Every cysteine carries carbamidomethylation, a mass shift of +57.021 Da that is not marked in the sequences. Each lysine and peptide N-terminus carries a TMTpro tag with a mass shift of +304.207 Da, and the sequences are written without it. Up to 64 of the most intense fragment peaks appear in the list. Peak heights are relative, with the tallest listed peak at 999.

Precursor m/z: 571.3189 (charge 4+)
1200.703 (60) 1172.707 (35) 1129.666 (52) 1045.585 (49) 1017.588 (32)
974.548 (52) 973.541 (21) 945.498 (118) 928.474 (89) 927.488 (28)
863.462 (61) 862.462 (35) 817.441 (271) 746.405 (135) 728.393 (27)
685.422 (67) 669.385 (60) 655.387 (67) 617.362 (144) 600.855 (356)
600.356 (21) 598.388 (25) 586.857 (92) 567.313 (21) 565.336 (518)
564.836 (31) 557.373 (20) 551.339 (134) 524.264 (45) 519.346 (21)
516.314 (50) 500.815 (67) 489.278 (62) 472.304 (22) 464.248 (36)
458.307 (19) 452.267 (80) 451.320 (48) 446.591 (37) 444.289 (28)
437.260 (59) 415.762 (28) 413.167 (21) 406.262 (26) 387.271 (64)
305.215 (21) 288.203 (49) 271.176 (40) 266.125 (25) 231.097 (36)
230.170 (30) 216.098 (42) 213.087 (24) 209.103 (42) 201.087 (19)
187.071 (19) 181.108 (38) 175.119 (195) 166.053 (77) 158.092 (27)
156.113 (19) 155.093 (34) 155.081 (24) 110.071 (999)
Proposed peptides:
- RLQQLGEAHQAETEVLR, 99%
Theoretical neutral mass: 2281.2463 Da
Mass error: +0.1 ppm
Protein: Nuclear mitotic apparatus protein 1 (NUMA1, Q14980)
Residues: 770-786
Protein's organism: Homo sapiens
Neutral mass: 2281.246 Da
Cleavage: one end was not made by the enzyme
Order taken from the database: R1-Q4
Ion assignments:
175.119  y_1 +R
288.203  y_2 +L
387.271  y_3 +V
516.314  y_4 +E
617.362  y_5 +T
746.405  y_6 +E
817.441  y_7 +A
945.498  y_8 +Q
415.762  b_4 2+
472.304  b_5 2+ +L
500.815  b_6 2+ +G
1129.666  b_7 +E
565.336  b_7 2+
1200.703  b_8 +A
600.855  b_8 2+
669.385  b_9 2+ +H
446.591  b_9 3+
489.278  b_10 3+ +Q
158.092  y_1-NH3
271.176  y_2-NH3
728.393  y_6-H2O
927.488  y_8-H2O
928.474  y_8-NH3
464.248  y_8-H2O 2+
557.373  b_2-NH3
1172.707  a_8
181.108  int AH-CO
187.071  int GE
201.087  int EA
209.103  int AH
213.087  int ET-H2O
231.097  int ET
266.125  int HQ
110.071  imm H
305.215  tag ion

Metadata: Taxonomy: Homo sapiens. The peptides result from digestion with trypsin. Instrument and fragmentation method: Orbitrap Exploris 480, HCD.